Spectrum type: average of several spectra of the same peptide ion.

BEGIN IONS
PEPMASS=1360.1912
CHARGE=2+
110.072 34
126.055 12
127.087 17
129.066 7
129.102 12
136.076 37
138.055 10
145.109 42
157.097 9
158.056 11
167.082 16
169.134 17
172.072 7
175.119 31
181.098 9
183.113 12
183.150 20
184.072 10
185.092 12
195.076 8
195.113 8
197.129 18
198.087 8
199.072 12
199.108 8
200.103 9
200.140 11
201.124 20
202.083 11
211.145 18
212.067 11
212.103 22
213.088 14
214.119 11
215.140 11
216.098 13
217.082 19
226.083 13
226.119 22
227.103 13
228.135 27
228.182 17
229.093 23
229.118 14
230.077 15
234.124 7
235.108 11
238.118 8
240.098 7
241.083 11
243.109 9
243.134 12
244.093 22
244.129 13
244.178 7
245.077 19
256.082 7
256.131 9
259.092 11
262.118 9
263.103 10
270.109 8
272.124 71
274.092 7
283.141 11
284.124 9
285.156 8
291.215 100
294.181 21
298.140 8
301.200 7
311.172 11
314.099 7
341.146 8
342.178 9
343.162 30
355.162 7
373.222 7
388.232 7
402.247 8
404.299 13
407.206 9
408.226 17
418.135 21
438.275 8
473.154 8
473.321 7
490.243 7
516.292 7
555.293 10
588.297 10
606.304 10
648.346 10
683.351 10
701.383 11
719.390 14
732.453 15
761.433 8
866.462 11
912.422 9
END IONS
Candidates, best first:
* [iTRAQ4plex]-FDTHNNDC[Carbamidomethyl]IPIINLFLNENK[iTRAQ4plex]	90%
PTMs: an iTRAQ 4-plex tag on the N-terminus, carbamidomethylation on C8 and an iTRAQ 4-plex tag on K20
Elemental formula: C115[13C]6H187N31[15N]2O36S
Intensity explained: 16%
Residues whose order the peaks leave open: F1-D2, T3-F15, N17-N19
Ions assigned:
110.072,imm(H)
145.109,intact tag
291.215,y1
388.232,y2-NH3
407.206,b2
490.243,b3-H2O
516.292,y3-H2O
648.346,y4
761.433,y5

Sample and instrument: Sample species: Plasmodium falciparum. The fragmentation method was HCD.